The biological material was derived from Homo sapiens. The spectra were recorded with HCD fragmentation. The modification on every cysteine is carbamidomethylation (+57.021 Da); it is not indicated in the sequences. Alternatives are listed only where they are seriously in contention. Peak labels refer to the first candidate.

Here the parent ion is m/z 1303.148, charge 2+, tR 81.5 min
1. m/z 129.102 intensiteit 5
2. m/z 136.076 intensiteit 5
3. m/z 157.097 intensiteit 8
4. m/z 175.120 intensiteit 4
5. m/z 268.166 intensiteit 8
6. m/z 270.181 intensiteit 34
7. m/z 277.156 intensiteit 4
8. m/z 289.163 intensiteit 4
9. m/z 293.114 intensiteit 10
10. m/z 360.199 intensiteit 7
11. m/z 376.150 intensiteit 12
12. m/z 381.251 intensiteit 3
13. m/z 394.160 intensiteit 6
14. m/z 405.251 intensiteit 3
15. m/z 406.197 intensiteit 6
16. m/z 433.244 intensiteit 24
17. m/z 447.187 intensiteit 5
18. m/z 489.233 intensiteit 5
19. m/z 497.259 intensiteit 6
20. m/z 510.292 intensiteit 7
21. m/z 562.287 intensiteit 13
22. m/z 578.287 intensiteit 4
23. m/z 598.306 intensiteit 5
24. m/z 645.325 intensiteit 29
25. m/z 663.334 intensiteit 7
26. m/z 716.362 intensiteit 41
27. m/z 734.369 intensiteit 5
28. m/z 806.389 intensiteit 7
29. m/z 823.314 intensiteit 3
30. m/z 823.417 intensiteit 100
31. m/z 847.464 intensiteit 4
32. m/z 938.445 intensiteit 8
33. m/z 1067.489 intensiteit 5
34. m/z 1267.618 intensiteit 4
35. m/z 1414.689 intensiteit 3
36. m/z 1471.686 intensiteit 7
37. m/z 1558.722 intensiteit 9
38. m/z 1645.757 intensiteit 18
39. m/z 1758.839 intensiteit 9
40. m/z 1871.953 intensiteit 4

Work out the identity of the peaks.
175.120 y1+, 289.163 y2+, 360.199 y3+, 497.259 y4+, 598.306 y5+, 823.417 y7+, 938.445 y8+, 1067.489 y9+, 1267.618 y11+, 1414.689 y12+, 1471.686 y13+, 1558.722 y14+, 1645.757 y15+, 1758.839 y16+, 157.097 b1+, 270.181 b2+, 433.244 b3+, 562.287 b4+, 663.334 b5+, 734.369 b6+, 847.464 b7+, 806.389 y7-NH3+, 645.325 b5-H2O+, 716.362 b6-H2O+, 129.102 a1+, 405.251 a3+, 277.156 internal LY, 293.114 internal YE, 376.150 internal YET-H2O, 394.160 internal YET, 406.197 internal LYE, 136.076 immonium Y

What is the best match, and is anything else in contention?
[Carbamyl]-LLYETALLSSGFSLEDPQTHANR - 99%

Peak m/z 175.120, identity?
The signal at m/z 175.120 is annotated y1+: the last residue (R), charge 1+.

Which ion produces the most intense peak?
Ion y7+ is the peak at m/z 823.417: the last 7 residues (PQTHANR), charge 1+.

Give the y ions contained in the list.
y1, y2, y3, y4, y5, y7, y8, y9, y11, y12, y13, y14, y15 and y16.